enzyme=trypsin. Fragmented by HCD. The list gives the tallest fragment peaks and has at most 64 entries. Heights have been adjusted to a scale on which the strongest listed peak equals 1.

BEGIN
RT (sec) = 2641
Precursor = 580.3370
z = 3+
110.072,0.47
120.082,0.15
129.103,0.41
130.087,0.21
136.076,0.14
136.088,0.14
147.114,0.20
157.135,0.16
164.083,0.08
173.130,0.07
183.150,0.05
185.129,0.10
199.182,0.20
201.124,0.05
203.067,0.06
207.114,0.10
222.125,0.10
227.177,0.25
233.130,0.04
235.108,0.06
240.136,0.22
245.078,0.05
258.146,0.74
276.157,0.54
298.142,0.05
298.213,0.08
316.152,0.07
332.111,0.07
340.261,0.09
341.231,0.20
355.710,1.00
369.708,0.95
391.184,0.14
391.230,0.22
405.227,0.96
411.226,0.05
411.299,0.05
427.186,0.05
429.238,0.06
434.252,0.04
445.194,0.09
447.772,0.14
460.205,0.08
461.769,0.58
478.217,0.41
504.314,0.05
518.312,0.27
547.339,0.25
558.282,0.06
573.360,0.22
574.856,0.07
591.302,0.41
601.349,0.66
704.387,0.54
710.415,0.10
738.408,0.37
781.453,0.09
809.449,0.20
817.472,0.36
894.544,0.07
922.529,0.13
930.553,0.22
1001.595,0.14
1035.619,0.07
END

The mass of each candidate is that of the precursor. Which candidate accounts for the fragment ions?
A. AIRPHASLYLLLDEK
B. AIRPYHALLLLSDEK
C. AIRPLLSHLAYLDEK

Candidate B, AIRPYHALLLLSDEK. Matched b and y ions by option: 5 for A, 21 for B and 5 for C.

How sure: almost certain
Fragment matches: 110.072 (imm H); 129.103 (y1-H2O); 130.087 (y1-NH3); 136.076 (imm Y); 147.114 (y1); 157.135 (a2); 173.130 (int LS-CO); 185.129 (b2); 199.182 (int LL-CO); 201.124 (int LS); 203.067 (int SD); 227.177 (int LL); 245.078 (int DE); 258.146 (y2-H2O); 276.157 (y2); 298.142 (int LSD-H2O); 298.213 (int ALL); 316.152 (int LSD); 332.111 (int SDE); 340.261 (int LLL); 341.231 (b3); 369.708 (b6²⁺); 391.184 (y3); 405.227 (b7²⁺); 411.299 (int ALLL); 429.238 (int LLSD); 445.194 (int LSDE); 460.205 (y4-H2O); 461.769 (b8²⁺); 478.217 (y4); 518.312 (b9²⁺); 574.856 (b10²⁺); 591.302 (y5); 601.349 (b5); 704.387 (y6); 710.415 (a6); 738.408 (b6); 781.453 (a7); 809.449 (b7); 817.472 (y7); 922.529 (b8); 930.553 (y8); 1001.595 (y9); 1035.619 (b9)